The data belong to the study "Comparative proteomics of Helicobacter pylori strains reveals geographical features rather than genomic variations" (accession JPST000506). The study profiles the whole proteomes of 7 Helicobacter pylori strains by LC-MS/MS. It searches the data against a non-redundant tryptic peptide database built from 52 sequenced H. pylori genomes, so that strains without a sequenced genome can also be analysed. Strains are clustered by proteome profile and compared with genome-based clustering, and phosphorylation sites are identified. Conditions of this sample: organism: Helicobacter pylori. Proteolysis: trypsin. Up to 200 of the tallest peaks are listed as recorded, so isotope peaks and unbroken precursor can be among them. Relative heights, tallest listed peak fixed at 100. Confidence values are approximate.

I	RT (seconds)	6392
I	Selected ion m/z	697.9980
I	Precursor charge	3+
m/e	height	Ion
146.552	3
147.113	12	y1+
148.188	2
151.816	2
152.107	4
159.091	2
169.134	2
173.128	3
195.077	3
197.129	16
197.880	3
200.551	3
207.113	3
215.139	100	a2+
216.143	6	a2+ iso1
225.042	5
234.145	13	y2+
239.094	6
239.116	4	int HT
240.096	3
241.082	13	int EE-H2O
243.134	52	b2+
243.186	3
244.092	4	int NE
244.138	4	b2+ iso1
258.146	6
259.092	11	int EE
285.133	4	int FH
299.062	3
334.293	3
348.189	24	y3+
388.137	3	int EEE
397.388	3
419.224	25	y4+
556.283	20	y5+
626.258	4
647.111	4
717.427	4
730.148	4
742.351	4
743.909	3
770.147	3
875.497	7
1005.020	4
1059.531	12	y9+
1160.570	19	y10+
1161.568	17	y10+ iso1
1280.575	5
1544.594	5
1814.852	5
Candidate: LEEEFFHTFNELHANSK, confident, 99%
Elemental formula: C95H134N24O30
Theoretical neutral mass: 2090.9698 Da
Explained intensity: 73%
Bond coverage: 8 of 16
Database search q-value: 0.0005
Protein: Chromosomal replication initiator protein DnaA (dnaA, O26057)
Neutral mass: 2090.972 Da
Residues the ladder does not order: L1-E2, E3-H7, F9-L12